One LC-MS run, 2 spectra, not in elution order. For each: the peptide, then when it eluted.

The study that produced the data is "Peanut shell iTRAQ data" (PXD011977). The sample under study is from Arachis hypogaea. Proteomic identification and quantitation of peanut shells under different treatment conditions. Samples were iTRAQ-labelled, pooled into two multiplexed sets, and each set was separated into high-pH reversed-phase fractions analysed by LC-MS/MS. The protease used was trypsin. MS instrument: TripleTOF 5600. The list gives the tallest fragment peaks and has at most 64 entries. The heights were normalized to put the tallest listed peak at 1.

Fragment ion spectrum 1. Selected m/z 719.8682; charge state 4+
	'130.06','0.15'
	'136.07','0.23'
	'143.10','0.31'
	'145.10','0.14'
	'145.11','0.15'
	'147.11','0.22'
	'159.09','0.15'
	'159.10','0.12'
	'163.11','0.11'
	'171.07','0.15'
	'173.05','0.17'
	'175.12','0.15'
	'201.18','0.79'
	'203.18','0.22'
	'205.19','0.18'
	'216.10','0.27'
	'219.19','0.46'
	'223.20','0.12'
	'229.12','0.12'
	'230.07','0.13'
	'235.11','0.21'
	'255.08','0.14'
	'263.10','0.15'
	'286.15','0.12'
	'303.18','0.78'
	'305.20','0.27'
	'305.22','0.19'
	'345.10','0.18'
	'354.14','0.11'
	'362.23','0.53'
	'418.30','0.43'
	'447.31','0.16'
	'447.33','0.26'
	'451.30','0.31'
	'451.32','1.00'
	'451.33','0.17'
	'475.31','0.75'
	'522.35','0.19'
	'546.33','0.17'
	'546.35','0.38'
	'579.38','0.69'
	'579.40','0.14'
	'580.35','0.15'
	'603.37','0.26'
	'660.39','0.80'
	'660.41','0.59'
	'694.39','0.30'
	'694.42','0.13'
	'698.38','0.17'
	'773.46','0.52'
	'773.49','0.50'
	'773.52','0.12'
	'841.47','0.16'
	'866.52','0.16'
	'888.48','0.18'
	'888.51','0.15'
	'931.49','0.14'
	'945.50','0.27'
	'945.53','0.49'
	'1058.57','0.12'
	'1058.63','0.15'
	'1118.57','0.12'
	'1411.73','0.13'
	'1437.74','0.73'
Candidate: [+304.2054]-GLAGGLN[+0.9840]GLNTSSMIDGGDFDGAK[+304.2054]
Estimated confidence: 98%
Identified fragments: y1 (451.32), b2 (475.31), y3 (579.38), b5 (660.41), b1 (362.23), b6 (773.49), b8 (945.53), b3 (546.35), b4 (603.37), a2 (447.33), y2 (522.35), internal-DGGD (345.10), y5 (841.47), b7 (888.51), b9 (1058.63), y4 (694.42)
Retention time: 36.5 min

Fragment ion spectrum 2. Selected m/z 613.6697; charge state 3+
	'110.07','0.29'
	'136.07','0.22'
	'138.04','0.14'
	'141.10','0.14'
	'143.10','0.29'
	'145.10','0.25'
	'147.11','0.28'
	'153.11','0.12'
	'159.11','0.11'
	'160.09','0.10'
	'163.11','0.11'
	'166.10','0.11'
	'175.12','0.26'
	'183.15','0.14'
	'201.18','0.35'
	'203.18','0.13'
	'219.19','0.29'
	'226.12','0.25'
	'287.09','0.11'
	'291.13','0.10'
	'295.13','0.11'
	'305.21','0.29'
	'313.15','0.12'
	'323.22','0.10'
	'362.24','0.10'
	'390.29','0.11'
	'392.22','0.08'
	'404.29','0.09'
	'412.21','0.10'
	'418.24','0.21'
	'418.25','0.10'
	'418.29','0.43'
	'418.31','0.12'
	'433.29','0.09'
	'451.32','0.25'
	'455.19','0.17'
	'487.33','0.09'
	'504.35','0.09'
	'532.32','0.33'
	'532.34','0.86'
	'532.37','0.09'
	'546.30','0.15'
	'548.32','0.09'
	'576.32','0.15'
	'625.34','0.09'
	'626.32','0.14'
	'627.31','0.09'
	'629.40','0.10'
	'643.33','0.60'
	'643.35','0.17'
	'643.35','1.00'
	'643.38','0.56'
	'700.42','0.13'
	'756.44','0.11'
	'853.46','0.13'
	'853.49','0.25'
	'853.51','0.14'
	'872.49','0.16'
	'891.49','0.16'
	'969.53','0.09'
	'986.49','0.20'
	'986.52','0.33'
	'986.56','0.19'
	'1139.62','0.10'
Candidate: [+304.2054]-INPAN[+0.9840]GNPLPQSVGR
Estimated confidence: 90%
Not ruled out: [+304.2054]-INPANGN[+0.9840]PLPQSVGR, 5%
Identified fragments (best match): y6 (643.35), b2 (532.34), b1 (418.29), b7 (986.52), y1 (175.12), y8 (853.49), y4 (418.24), internal-PAN[+0.9840]GN (455.19), b6 (872.49), y5 (546.30), y6-NH3 (626.32), b4 (700.42), y7 (756.44), b3 (629.40), a2 (504.35), y6-H2O (625.34)
Retention time: 16.1 min